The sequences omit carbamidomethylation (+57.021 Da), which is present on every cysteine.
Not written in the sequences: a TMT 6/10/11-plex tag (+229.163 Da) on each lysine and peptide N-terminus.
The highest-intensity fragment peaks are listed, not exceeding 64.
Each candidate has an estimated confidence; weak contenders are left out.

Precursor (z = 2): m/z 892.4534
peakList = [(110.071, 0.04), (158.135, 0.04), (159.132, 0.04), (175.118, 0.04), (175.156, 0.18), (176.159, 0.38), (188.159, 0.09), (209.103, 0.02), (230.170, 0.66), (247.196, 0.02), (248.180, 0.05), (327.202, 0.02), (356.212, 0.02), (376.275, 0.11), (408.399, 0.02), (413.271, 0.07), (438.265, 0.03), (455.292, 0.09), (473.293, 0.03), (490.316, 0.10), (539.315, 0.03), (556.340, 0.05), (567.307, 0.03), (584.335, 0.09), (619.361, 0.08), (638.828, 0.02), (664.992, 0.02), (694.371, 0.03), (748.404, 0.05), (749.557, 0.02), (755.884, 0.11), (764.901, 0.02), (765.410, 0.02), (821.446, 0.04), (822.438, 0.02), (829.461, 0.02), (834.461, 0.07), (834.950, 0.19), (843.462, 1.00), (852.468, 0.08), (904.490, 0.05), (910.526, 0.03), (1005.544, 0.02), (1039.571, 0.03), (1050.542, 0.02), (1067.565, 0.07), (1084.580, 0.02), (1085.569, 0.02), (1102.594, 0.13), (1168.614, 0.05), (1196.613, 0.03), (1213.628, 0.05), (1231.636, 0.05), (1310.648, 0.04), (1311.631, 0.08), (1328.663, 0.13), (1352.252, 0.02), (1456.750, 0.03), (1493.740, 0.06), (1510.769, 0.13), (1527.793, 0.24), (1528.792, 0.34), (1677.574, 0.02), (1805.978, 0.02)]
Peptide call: S(ph)REPTGVEENK
Estimated confidence: 99%
Mods: phosphorylation on S1
Molecular formula: C66[13C]8H125N18[15N]2O28P
Precursor mass error: +0.2 ppm
Matched intensity: 48%
Backbone bonds with an ion: 9 of 10
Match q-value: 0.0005
From protein: E3 ubiquitin-protein ligase RBBP6 (RBBP6, Q7Z6E9)
Stretches of unproven order: G6-V7
Peak annotations:
tag ion 230.170
y1 376.275
b2-H3PO4 455.292
y2-NH3 473.293
y2 490.316
b3-H3PO4 584.335
y3 619.361
y10++ 694.371
y4 748.404
y5-H2O 829.461
precursor-H3PO4++ 843.462
y6 904.490
y7 1005.544
b8-H3PO4 1067.565
y8-H2O 1084.580
y8-NH3 1085.569
y8 1102.594
b9-H3PO4 1196.613
y9-H2O 1213.628
y9 1231.636
b10-H3PO4 1310.648

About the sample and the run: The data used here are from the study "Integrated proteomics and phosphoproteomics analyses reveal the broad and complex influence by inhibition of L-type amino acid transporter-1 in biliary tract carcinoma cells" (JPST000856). Source organism: Homo sapiens. Experimental condition: strain: KKU-213; material: biliary tract cancer cells; extract: IMAC phosphopeptide enrichment. The enzyme used for digestion was trypsin. Instrument of acquisition: Q Exactive.